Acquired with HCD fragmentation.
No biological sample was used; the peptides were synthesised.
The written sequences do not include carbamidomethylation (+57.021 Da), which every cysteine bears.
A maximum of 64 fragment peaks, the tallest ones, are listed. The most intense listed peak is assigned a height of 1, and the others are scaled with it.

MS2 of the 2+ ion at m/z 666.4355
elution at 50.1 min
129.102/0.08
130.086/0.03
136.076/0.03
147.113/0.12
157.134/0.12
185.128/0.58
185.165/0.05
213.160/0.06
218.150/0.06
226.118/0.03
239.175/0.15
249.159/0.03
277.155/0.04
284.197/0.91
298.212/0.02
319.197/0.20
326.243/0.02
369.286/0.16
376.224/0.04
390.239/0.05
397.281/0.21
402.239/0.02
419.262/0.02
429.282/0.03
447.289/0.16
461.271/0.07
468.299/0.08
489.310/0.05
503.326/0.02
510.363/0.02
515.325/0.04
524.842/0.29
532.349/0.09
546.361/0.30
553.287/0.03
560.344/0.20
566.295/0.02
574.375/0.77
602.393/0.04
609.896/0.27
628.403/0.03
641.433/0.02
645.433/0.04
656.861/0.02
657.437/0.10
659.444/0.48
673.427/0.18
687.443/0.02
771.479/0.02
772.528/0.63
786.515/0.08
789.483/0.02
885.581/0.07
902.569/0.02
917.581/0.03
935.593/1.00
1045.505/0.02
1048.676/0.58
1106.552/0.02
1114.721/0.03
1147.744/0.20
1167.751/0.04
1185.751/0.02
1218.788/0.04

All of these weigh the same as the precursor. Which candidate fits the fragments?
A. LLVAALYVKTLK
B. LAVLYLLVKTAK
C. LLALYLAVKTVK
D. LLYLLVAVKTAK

Answer: B

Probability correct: 0.99
Ion assignments:
y1-H2O	129.102
y1-NH3	130.086
imm(Y)	136.076
y1	147.113
a2	157.134
b2	185.128
int. VL-CO	185.165
int. VL	213.160
y2	218.150
int. LY-CO	249.159
int. LY	277.155
b3	284.197
y3	319.197
int. LLV	326.243
a4	369.286
int. VLY	376.224
int. LYL	390.239
b4	397.281
y4-H2O	429.282
y4	447.289
y8(2+)	468.299
int. VLYL	489.310
int. LYLL	503.326
y9(2+)	524.842
a5	532.349
y5	546.361
b5	560.344
y10(2+)	574.375
y11(2+)	609.896
y6-H2O	641.433
a6	645.433
prec-H2O(2+)	657.437
y6	659.444
b6	673.427
y7	772.528
b7	786.515
b8	885.581
y8-H2O	917.581
y8	935.593
y9	1048.676
b10	1114.721
y10	1147.744
b11-H2O	1167.751
b11	1185.751
y11	1218.788